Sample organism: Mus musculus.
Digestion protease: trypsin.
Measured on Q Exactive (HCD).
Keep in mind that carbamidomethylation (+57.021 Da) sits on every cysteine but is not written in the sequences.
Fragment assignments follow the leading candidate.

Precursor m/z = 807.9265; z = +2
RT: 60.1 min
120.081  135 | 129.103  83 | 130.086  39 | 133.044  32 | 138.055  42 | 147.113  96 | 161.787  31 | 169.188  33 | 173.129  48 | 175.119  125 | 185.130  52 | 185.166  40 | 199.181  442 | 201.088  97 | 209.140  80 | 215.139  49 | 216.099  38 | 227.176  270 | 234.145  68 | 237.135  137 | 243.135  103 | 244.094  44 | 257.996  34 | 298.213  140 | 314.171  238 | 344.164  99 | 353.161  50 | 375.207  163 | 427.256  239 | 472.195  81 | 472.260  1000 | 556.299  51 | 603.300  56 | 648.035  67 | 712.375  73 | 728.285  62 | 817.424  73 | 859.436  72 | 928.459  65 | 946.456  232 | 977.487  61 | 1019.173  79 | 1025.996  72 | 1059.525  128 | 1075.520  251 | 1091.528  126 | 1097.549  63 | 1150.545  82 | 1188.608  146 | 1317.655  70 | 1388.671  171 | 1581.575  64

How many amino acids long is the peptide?
16 residues in total.

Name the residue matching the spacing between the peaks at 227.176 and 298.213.
Subtraction gives 71.037, which matches the residue mass of alanine (A) (71.037).

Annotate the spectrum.
- y1 +K, 147.113
- y3 +PM, 375.207
- y4 +P, 472.260
- y9, 859.436
- y10 +S, 946.456
- y11 +E, 1075.520
- y12 +L, 1188.608
- y13 +E, 1317.655
- y14 +A, 1388.671
- b2 +II, 227.176
- b3 +A, 298.213
- b4 +E, 427.256
- y1-H2O, 129.103
- y1-NH3, 130.086
- y10-H2O, 928.459
- a2, 199.181
- internal-IA, 185.130
- internal-AE, 201.088
- internal-EL-CO, 215.139
- internal-EL, 243.135
- internal-IAE, 314.171

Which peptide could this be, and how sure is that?
IIAELESGGSSVPPMK
Certainty: near certain

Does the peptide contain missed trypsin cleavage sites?
The peptide contains none.

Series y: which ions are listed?
y1, y3, y4, y9, y10, y11, y12, y13 and y14.